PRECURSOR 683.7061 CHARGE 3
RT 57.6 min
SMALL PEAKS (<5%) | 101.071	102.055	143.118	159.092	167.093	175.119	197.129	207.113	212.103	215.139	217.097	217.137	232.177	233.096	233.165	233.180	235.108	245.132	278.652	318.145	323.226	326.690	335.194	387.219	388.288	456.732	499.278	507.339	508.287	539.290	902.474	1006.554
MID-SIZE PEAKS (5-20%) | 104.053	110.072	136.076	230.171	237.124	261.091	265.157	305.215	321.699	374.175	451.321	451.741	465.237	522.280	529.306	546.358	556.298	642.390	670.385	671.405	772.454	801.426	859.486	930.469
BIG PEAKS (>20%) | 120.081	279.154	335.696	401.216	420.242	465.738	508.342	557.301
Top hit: [TMTpro]-DHIMEIFSTYGK[TMTpro] [secure]
Formula: C81[13C]14H147N17[15N]4O26S
Intensity explained: 84%
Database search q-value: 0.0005
Order taken from the database: none
Peak annotations: 102.055 is imm(E); 104.053 is imm(M); 110.072 is imm(H); 120.081 is imm(F); 136.076 is imm(Y); 207.113 is int. FS-CO; 217.097 is int. FS-H2O; 217.137 is int. IM-CO; 233.096 is int. ME-CO; 235.108 is int. FS; 245.132 is int. IM; 261.091 is int. ME; 279.154 is b2²⁺; 305.215 is cleaved tag; 326.690 is b3-H2O²⁺; 335.696 is b3²⁺; 374.175 is int. IME; 401.216 is b4²⁺; 420.242 is b1; 451.321 is y1; 456.732 is b5-H2O²⁺; 465.738 is b5²⁺; 508.342 is y2; 522.280 is b6²⁺; 529.306 is a2; 539.290 is b2-H2O; 557.301 is b2; 642.390 is a3; 670.385 is b3; 671.405 is y3; 772.454 is y4; 801.426 is b4; 859.486 is y5; 902.474 is a5; 930.469 is b5; 1006.554 is y6

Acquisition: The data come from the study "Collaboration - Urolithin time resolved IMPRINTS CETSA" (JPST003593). Species: Homo sapiens. Recorded for this sample: strain: HEK293; material: cells; fraction: 18. Protease: trypsin. Fragmentation by HCD; spectra measured on Q Exactive.